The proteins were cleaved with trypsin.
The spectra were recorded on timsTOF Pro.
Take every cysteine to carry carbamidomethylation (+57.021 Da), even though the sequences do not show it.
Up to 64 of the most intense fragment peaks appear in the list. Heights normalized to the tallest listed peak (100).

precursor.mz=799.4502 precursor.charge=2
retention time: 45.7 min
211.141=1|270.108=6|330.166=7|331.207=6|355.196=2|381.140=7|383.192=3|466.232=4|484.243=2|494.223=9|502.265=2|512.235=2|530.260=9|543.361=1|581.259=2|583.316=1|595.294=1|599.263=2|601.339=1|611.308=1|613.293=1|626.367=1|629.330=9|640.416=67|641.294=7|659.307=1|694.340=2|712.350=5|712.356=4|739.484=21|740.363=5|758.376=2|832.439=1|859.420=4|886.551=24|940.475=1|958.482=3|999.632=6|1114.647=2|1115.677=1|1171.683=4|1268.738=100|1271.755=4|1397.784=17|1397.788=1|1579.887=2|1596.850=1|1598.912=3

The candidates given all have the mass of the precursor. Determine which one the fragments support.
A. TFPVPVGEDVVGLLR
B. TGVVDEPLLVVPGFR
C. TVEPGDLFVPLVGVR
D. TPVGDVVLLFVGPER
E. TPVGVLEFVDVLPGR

The answer is TVEPGDLFVPLVGVR, option C. Count the b and y ions that match: 0 for A, 0 for B, 16 for C, 1 for D and 1 for E.

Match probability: 99%
Peak annotations: 331.207 y3 +GVR, 543.361 y5 +LV, 640.416 y6 +P, 739.484 y7 +V, 886.551 y8 +F, 999.632 y9 +L, 1114.647 y10 +D, 1171.683 y11 +G, 1268.738 y12 +P, 1397.784 y13 +E, 330.166 b3 +TVE, 484.243 b5 +PG, 599.263 b6 +D, 712.350 b7 +L, 859.420 b8 +F, 958.482 b9 +V, 626.367 y12-NH3++, 466.232 b5-H2O, 581.259 b6-H2O, 694.340 b7-H2O, 940.475 b9-H2O, 270.108 int PGD, 383.192 int VEPG, 530.260 int PGDLF, 629.330 int PGDLFV